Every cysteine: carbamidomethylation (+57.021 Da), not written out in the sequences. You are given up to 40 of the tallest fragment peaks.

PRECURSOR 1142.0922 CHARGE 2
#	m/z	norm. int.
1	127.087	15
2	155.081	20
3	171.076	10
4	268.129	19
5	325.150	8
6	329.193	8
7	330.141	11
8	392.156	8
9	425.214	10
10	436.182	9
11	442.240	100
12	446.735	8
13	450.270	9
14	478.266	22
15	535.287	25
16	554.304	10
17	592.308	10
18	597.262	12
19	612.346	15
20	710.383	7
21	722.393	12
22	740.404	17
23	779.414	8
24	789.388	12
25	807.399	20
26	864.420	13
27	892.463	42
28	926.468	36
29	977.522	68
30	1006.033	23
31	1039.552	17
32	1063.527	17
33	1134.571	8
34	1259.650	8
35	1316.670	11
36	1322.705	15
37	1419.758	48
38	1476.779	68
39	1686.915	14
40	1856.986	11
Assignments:
y_3 +GPR	329.193
y_4 +P(+15.99)	442.240
y_6 +GI	612.346
y_7 +Q	740.404
y_9 +GE	926.468
y_10 +I	1039.552
y_13 +P(+15.99)GL	1322.705
y_14 +P	1419.758
y_14++	710.383
y_15 +G	1476.779
y_17 +PI	1686.915
y_19 +P(+15.99)G	1856.986
y_20++ +P	977.522
y_21++ +G	1006.033
b_4	330.141
b_7 +PP(+15.99)G	597.262
b_9 +PI	807.399
b_10 +G	864.420
y_4-NH3	425.214
b_9-H2O	789.388
int GP-CO	127.087
int GP	155.081
int P(+15.99)G	171.076
int GPP(+15.99)	268.129
int GPP(+15.99)G	325.150
int PP(+15.99)GPI	478.266
int PP(+15.99)GPIG	535.287
Best hit: GSQGPP(+15.99)GPIGPP(+15.99)GLIGEQGIP(+15.99)GPR
Probability: 70%
Next best: none

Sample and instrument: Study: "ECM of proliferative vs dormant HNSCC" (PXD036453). Species listed for the study: Homo sapiens and Mus musculus. Recorded for this sample: strain: HEp3; material: tumor xenograft; health: head and neck squamous cell carcinoma; tumor state: proliferative; extract: decellularized ECM-enriched insoluble fraction. The proteins underwent trypsin digestion. The measurements were made on LTQ Orbitrap Velos.